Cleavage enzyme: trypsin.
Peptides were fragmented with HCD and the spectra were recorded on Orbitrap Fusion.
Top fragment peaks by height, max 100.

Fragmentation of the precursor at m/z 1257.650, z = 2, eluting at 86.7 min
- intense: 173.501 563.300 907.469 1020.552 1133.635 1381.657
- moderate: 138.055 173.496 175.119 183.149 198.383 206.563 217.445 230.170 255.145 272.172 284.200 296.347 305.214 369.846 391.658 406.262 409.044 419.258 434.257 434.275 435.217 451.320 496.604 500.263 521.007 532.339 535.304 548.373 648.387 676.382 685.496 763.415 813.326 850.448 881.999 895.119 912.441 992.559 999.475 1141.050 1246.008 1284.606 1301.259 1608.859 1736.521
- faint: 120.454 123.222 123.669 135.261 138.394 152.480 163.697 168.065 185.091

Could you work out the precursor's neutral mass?
2513.285 Da, where the mass equals 2 times (m/z − 1.00728).

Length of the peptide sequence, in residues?
It contains 21 residues.

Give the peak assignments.
175.119 y1 +R; 272.172 y2 +P; 500.263 y4 +PM; 912.441 y8; 999.475 y9 +S; 1284.606 y12 +PTS; 1381.657 y13 +P; 434.257 b1 +(tmtpro)-E; 563.300 b2 +E; 676.382 b3 +L; 763.415 b4 +S; 850.448 b5 +S; 907.469 b6 +G; 1020.552 b7 +L; 1133.635 b8 +L; 255.145 y2-NH3; 406.262 a1; 535.304 a2; 648.387 a3; 992.559 a7; 185.091 internal SP; 305.214 cleaved tag

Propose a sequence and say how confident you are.
(tmtpro)-EELSSGLLPPTSSPMPSPMPR
Match confidence: 99%

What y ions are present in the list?
y1, y2, y4, y8, y9, y12 and y13.